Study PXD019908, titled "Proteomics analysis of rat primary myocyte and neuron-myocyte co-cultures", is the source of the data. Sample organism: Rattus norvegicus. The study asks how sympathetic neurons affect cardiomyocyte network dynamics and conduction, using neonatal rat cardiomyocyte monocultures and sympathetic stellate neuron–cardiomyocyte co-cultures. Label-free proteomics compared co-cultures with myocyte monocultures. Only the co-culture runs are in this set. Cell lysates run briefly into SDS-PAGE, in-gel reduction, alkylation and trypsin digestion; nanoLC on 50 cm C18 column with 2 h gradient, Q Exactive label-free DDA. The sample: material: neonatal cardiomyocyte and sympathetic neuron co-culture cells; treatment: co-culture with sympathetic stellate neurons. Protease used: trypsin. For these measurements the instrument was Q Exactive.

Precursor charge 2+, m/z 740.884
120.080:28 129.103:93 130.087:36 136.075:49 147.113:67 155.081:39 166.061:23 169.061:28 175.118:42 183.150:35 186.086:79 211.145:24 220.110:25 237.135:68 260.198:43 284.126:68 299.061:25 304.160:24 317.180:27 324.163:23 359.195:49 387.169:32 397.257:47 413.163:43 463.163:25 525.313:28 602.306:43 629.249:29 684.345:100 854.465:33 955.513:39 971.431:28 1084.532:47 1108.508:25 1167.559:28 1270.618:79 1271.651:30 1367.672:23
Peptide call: IPGEETDTIQHIK
Estimated confidence: 0.99
Modified residues: none
Calculated monoisotopic mass: 1479.7569 Da
Share of listed intensity explained: 48%
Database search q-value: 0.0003
Order taken from the database: G3-E5, D7-I9
Ion assignments: {"y1": 147.113, "y2": 260.198, "y3": 397.257, "y4": 525.313, "y7": 854.465, "y8": 955.513, "y11": 1270.618, "y12": 1367.672, "y12^2": 684.345, "b2": 211.145, "b10": 1084.532, "y1-18": 129.103, "y1-17": 130.087, "a2": 183.150, "int. PGE": 284.126}